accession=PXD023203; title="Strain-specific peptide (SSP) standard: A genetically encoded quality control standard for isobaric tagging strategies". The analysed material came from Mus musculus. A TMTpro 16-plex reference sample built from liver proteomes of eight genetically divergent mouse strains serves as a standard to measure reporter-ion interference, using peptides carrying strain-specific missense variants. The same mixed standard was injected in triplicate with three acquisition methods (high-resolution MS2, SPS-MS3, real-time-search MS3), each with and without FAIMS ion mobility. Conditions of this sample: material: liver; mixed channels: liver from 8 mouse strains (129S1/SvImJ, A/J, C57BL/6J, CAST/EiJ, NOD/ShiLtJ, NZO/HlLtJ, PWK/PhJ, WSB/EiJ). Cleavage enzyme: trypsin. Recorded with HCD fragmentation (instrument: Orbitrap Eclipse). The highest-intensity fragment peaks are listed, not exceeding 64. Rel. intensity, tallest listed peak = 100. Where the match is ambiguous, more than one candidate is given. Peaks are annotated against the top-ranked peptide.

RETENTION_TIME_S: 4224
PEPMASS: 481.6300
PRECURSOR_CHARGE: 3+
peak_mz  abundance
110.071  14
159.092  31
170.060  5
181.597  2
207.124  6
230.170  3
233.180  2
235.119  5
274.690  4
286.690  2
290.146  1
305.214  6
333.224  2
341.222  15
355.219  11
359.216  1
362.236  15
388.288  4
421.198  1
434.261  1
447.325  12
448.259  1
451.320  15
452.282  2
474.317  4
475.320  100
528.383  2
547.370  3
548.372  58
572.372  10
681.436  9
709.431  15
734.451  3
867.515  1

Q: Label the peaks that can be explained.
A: 451.320 is y1 +K[TMTpro], 548.372 is y2 +P, 274.690 is y2 2+, 734.451 is y3 +W, 362.236 is b1 +[TMTpro]-G, 475.320 is b2 +L, 572.372 is b3 +P, 709.431 is b4 +H, 355.219 is b4 2+, 448.259 is b5 2+ +W, 359.216 is y3-NH3 2+, 447.325 is a2, 681.436 is a4, 207.124 is internal PH-CO, 235.119 is internal PH, 421.198 is internal PHW, 110.071 is immonium H, 159.092 is immonium W, 305.214 is whole tag

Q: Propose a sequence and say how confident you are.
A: {"[TMTpro]-GLPHWPK[TMTpro]": "secure, 99%"}